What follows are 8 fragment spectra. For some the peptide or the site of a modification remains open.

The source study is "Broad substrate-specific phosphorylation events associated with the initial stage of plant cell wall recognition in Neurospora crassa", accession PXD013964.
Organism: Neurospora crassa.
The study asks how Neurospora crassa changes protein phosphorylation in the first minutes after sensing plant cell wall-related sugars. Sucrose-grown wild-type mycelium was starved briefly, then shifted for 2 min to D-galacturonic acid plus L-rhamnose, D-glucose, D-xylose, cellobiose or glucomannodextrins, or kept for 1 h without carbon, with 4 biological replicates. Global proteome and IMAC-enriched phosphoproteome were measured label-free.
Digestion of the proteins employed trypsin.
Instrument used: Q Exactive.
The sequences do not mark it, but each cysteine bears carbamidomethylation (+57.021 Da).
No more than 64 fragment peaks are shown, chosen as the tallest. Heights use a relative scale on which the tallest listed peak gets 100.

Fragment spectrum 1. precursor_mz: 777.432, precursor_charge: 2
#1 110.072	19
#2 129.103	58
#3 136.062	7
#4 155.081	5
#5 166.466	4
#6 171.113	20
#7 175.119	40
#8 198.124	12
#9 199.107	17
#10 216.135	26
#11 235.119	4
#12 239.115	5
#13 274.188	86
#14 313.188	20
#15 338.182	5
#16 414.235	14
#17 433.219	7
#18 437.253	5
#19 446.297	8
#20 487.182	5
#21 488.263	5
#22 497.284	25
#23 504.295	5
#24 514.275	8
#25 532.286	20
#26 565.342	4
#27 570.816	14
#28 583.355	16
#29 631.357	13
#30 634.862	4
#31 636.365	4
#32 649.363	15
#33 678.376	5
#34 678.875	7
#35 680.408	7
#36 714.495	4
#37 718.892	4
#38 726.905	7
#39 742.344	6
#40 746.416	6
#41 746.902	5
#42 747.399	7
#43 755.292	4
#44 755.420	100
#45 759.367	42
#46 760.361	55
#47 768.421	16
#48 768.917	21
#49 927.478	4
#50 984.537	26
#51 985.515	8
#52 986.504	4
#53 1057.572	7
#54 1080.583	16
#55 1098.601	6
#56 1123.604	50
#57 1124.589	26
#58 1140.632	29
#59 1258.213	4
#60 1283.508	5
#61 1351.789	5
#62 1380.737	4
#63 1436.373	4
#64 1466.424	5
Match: TPSKPVGAYRPPGAR
Probability: 0.90
Intensity explained: 33% | Protein: Eukaryotic translation initiation factor 2A (NCU06099, Q7S5I8) | Taxon: Neurospora crassa | Order not shown by the fragments: P5-R10, P11-A14
Matched peaks:
* 171.113 = a2+
* 175.119 = y1+
* 199.107 = b2+
* 313.188 = int PSK
* 414.235 = b4+
* 488.263 = int AYRP
* 497.284 = y5+
* 514.275 = int YRPP
* 570.816 = y11++
* 634.862 = y12++
* 636.365 = y6-NH3+
* 649.363 = b7-H2O+
* 678.376 = y13++
* 678.875 = y13++ isotope
* 726.905 = y14++
* 768.421 = prec-H2O++
* 768.917 = prec-NH3++
* 927.478 = y9-NH3+
* 1057.572 = b10+
* 1123.604 = y11-NH3+
* 1140.632 = y11+

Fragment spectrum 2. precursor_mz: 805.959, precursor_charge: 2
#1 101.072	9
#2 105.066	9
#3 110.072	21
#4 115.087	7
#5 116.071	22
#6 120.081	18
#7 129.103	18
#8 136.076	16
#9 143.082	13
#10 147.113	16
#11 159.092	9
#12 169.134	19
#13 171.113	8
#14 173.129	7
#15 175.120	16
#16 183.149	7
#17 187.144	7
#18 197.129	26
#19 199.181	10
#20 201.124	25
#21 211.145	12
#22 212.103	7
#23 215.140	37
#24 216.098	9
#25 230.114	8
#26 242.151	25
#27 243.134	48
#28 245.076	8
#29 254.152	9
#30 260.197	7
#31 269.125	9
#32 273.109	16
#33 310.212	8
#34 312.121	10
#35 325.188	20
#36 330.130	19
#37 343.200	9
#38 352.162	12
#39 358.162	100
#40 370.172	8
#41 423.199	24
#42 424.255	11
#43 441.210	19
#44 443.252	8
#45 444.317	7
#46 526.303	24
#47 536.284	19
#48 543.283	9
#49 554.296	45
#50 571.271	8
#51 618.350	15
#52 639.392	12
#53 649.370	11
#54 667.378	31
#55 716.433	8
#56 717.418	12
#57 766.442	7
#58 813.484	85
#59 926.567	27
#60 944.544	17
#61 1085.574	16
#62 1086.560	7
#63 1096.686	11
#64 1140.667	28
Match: IEDIPVGAVVSGVVEK
Probability: 0.90
Intensity explained: 34% | Protein: rRNA biogenesis protein RRP5 (NCU06272, Q7SB69) | Taxon: Neurospora crassa | Order not shown by the fragments: I1-E2, P5-V6, G7-V9, S11-E15
Matched peaks:
* 129.103 = y1-H2O+
* 147.113 = y1+
* 215.140 = a2+
* 243.134 = b2+
* 254.152 = int PVG
* 310.212 = int IPV
* 325.188 = int PVGA
* 343.200 = int VVSG
* 358.162 = b3+
* 424.255 = int PVGAV
* 618.350 = y6+
* 667.378 = b6+
* 717.418 = y7+
* 944.544 = y10+
* 1140.667 = y12+

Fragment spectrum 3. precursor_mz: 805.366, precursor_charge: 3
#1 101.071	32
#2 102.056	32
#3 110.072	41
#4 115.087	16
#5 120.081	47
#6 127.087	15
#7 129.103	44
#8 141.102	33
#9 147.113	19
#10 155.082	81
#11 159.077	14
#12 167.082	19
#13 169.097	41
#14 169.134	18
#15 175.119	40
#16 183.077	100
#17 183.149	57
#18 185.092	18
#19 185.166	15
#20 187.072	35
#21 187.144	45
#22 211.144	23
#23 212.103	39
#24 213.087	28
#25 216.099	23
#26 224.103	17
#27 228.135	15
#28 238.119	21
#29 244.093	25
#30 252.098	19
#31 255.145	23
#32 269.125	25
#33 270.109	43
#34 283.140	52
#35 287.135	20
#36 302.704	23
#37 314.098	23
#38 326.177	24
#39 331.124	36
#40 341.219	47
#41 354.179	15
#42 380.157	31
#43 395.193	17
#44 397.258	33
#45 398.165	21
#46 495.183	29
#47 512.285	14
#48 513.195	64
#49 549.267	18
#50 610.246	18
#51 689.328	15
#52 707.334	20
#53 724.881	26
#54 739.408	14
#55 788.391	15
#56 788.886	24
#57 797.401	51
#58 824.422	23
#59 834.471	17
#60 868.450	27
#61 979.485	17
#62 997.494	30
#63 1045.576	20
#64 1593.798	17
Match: (ac)-S(ph)ASQDPIPANGGSIEENLDHLK
Probability: 0.65
Could also be: (ac)-SAS(ph)QDPIPANGGSIEENLDHLK (0.30)
Protein: KH domain RNA-binding protein (NCU06251, U9W326) | Taxon: Neurospora crassa
Matched peaks for the leading candidate:
* 101.071 = Q immonium
* 102.056 = E immonium
* 110.072 = H immonium
* 129.103 = y1-H2O+
* 147.113 = y1+
* 183.077 = b2-H3PO4+
* 269.125 = int ASQ-H2O
* 270.109 = b3-H3PO4+
* 283.140 = int PAN
* 287.135 = int ASQ
* 331.124 = int SQD
* 397.258 = y3+
* 398.165 = b4-H3PO4+
* 512.285 = y4+
* 513.195 = b5-H3PO4+
* 610.246 = b6-H3PO4+
* 739.408 = y6+
* 788.391 = y15-H2O++
* 788.886 = y15-NH3++
* 797.401 = y15++
* 868.450 = y7+
* 979.485 = y8-H2O+
* 997.494 = y8+
* 1593.798 = y15+

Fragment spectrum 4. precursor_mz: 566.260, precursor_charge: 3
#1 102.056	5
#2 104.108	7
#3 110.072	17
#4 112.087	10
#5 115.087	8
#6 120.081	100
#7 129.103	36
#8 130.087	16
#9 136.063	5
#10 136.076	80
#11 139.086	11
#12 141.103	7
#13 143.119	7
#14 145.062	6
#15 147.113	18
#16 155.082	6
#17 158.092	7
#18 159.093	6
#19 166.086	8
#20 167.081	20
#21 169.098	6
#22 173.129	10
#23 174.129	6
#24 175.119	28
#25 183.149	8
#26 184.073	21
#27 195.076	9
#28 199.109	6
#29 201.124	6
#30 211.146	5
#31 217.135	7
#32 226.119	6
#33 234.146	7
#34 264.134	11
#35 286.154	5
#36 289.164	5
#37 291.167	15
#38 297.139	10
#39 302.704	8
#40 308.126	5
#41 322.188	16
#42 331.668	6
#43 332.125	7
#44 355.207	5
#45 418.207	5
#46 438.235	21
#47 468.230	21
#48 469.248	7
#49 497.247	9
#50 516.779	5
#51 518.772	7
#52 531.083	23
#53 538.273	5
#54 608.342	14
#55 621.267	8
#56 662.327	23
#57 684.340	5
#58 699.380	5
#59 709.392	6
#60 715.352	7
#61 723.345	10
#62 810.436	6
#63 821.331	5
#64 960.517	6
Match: SGYFS(ph)PPATTGIFGSK
Probability: 0.95
Intensity explained: 43% | Protein: FAD-dependent oxidoreductase-like enzyme (NCU05559, Q7S704) | Taxon: Neurospora crassa | Order not shown by the fragments: S1-G2, F4-A8, G11-I12
Matched peaks:
* 120.081 = F immonium
* 129.103 = y1-H2O+
* 130.087 = y1-NH3+
* 136.076 = Y immonium
* 145.062 = b2+
* 147.113 = y1+
* 234.146 = y2+
* 291.167 = y3+
* 308.126 = b3+
* 438.235 = y4+
* 608.342 = y6+
* 621.267 = b6-H3PO4+
* 709.392 = y7+
* 810.436 = y8+
* 960.517 = y10-H2O+

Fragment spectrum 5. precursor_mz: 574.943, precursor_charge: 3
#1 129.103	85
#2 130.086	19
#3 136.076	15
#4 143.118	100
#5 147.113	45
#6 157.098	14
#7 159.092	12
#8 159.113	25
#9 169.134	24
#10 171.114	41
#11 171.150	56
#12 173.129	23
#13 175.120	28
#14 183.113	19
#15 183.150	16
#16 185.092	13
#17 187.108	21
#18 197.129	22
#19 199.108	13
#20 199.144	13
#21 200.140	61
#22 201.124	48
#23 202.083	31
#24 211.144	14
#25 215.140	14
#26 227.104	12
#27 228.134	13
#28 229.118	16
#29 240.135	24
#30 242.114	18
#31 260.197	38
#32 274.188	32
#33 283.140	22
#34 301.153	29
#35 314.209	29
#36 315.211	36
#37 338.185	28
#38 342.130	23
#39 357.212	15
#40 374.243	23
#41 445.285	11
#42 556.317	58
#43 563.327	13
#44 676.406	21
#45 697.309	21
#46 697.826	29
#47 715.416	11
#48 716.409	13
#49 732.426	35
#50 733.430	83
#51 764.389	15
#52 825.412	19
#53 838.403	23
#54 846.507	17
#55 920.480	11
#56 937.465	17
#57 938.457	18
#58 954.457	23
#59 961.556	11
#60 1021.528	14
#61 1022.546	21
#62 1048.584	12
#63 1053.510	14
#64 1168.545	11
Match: GLASPEDVEKTEEYR
Probability: 0.99
Intensity explained: 20% | Protein: Orotate phosphoribosyltransferase (ura-5, Q7RVF7) | Taxon: Neurospora crassa | Order not shown by the fragments: G1-L2, A3-S4, P5-E6, T11-E13
Matched peaks:
* 136.076 = Y immonium
* 143.118 = a2+
* 171.114 = b2+
* 175.120 = y1+
* 338.185 = y2+
* 697.309 = y5+
* 697.826 = y11++
* 825.412 = y6+
* 954.457 = y7+
* 1053.510 = y8+
* 1168.545 = y9+

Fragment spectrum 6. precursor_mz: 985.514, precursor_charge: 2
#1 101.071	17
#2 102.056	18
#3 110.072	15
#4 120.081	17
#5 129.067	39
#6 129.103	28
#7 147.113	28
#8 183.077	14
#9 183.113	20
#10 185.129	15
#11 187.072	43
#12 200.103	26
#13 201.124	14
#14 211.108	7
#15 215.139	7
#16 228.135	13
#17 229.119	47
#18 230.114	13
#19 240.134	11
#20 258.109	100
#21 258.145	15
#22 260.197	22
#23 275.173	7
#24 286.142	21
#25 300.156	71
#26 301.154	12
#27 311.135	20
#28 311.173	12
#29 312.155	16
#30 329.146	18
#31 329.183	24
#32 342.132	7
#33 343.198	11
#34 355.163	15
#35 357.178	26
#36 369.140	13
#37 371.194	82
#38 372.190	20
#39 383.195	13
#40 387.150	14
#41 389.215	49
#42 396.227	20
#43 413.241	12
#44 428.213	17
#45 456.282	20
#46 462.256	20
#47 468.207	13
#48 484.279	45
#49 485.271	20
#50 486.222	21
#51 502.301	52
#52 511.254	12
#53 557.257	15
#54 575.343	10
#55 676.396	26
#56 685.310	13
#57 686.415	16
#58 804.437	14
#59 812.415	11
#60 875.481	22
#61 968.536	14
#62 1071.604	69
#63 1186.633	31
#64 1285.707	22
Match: AGEVEAQVDPVAQTISDIK
Probability: 0.90
Intensity explained: 53% | Protein: 26S proteasome non-ATPase regulatory subunit 3 (rpn-3, Q7S4G9) | Taxon: Neurospora crassa | Order not shown by the fragments: A1-G2, P10-V11, S16-D17
Matched peaks:
* 101.071 = a2+
* 102.056 = E immonium
* 129.067 = b2+
* 129.103 = y1-H2O+
* 147.113 = y1+
* 230.114 = a3+
* 258.109 = b3+
* 260.197 = y2+
* 286.142 = int GEV
* 300.156 = int VEA
* 311.135 = int EAQ-H2O
* 312.155 = int VDP
* 329.146 = int EAQ
* 329.183 = a4+
* 343.198 = int QTI
* 357.178 = b4+
* 383.195 = int DPVA
* 396.227 = int PVAQ
* 428.213 = int VEAQ
* 462.256 = y4+
* 468.207 = b5-H2O+
* 486.222 = b5+
* 557.257 = b6+
* 575.343 = y5+
* 676.396 = y6+
* 685.310 = b7+
* 804.437 = y7+
* 875.481 = y8+
* 1071.604 = y10+
* 1186.633 = y11+
* 1285.707 = y12+

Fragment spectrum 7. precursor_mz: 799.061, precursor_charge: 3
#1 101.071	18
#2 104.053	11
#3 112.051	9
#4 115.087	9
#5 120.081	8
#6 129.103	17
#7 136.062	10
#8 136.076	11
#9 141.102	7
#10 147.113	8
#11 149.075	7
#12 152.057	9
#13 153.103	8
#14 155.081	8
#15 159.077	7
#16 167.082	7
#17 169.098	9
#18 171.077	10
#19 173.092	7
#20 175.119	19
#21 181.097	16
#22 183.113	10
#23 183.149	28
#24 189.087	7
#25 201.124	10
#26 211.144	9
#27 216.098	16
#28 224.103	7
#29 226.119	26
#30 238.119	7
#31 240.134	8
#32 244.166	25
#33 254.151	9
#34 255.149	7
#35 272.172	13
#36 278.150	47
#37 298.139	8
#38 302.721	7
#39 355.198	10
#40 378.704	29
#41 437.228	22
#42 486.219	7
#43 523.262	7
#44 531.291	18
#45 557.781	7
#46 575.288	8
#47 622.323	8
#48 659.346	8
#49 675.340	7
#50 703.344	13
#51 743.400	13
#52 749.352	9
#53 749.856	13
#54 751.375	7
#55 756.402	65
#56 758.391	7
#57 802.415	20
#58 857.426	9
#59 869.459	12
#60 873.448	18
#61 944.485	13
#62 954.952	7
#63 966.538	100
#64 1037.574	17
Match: T(ph)PPPEAGAVAATSQAPIPQGTTPR
Probability: 0.99
Intensity explained: 62% | Protein: Kinetochore protein Sos7 coiled-coil domain-containing protein (NCU01971, Q7SE89) | Taxon: Neurospora crassa | Order not shown by the fragments: T1-Q14, P16-I17, G20-T22
Matched peaks:
* 101.071 = Q immonium
* 141.102 = int AP-CO
* 155.081 = int AT-H2O
* 159.077 = int GT
* 169.098 = int AP
* 171.077 = int TS-H2O
* 173.092 = int AT
* 175.119 = y1+
* 181.097 = b2-H3PO4+
* 183.149 = int PI-CO
* 189.087 = int TS
* 211.144 = int PI
* 216.098 = int SQ
* 226.119 = int PQ
* 272.172 = y2+
* 278.150 = b3-H3PO4+
* 298.139 = int PEA
* 378.704 = y7++
* 531.291 = y5+
* 575.288 = b6-H3PO4+
* 659.346 = y6+
* 703.344 = b8-H3PO4+
* 756.402 = y7+
* 802.415 = b9-H3PO4+
* 873.448 = b10-H3PO4+
* 944.485 = b11-H3PO4+
* 966.538 = y9+
* 1037.574 = y10+

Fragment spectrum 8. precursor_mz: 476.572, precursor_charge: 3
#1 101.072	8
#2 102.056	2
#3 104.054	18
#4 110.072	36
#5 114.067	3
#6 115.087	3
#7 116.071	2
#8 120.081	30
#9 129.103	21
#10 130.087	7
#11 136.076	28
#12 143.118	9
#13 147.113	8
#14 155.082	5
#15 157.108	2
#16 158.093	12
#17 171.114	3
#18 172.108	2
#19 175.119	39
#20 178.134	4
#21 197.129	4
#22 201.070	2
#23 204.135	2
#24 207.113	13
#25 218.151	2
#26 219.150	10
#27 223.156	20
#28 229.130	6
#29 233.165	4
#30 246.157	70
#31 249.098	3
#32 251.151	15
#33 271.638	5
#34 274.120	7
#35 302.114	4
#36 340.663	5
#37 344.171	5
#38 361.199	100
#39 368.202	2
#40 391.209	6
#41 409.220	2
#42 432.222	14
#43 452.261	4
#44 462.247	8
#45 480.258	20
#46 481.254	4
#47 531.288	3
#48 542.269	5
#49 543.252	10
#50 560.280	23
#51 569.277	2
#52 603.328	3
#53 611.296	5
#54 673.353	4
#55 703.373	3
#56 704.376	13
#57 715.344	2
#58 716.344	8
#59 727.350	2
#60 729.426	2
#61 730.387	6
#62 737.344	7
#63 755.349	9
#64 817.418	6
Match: HIGTAMSGLQADAR
Probability: 0.99
Intensity explained: 54% | Protein: Proteasome subunit alpha type (pca-5, Q7S903) | Taxon: Neurospora crassa | Order not shown by the fragments: H1-I2, G3-T4, A11-D12
Matched peaks:
* 101.072 = Q immonium
* 104.054 = M immonium
* 110.072 = H immonium
* 143.118 = int IG-CO
* 157.108 = y1-H2O+
* 158.093 = y1-NH3+
* 171.114 = int IG
* 175.119 = y1+
* 223.156 = a2+
* 229.130 = y2-NH3+
* 246.157 = y2+
* 251.151 = b2+
* 271.638 = y5-H2O++
* 340.663 = b7-H2O++
* 391.209 = b4-H2O+
* 409.220 = b4+
* 432.222 = y4+
* 452.261 = a5+
* 462.247 = b5-H2O+
* 480.258 = b5+
* 542.269 = y5-H2O+
* 543.252 = y5-NH3+
* 560.280 = y5+
* 611.296 = b6+
* 730.387 = y7+
* 737.344 = b8-H2O+
* 755.349 = b8+
* 817.418 = y8+